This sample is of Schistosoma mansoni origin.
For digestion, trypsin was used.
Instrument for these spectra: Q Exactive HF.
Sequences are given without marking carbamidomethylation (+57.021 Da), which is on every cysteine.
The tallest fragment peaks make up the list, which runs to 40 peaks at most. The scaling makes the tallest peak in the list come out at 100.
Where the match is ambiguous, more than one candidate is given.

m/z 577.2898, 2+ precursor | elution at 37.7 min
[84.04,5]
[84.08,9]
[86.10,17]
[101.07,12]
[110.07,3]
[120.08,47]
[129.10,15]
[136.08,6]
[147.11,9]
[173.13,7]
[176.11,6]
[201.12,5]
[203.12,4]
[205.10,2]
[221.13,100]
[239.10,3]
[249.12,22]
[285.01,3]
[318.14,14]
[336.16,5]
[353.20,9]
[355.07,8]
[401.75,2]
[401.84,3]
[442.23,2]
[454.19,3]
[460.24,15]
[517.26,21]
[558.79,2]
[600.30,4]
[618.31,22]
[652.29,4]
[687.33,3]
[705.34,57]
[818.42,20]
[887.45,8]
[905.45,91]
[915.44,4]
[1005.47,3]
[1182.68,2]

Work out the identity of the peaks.
84.04 [imm. E-H2O], 84.08 [imm. K-NH3], 86.10 [imm. L/I], 120.08 [imm. F], 129.10 [y1-H2O], 147.11 [y1], 173.13 [internal SL-CO], 201.12 [internal SL], 221.13 [a2], 249.12 [b2], 318.14 [b3-H2O], 336.16 [b3], 442.23 [y4-H2O], 460.24 [y4], 517.26 [y5], 600.30 [y6-H2O], 618.31 [y6], 687.33 [y7-H2O], 705.34 [y7], 818.42 [y8], 887.45 [y9-H2O], 905.45 [y9]

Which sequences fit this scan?
TFSLSTGPSEK (confidence 99%)

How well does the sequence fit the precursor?
Against the calculated m/z of 577.2904, the error is -1.1 ppm.

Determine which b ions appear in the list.
b2 and b3.

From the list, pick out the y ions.
y1, y4, y5, y6, y7, y8 and y9.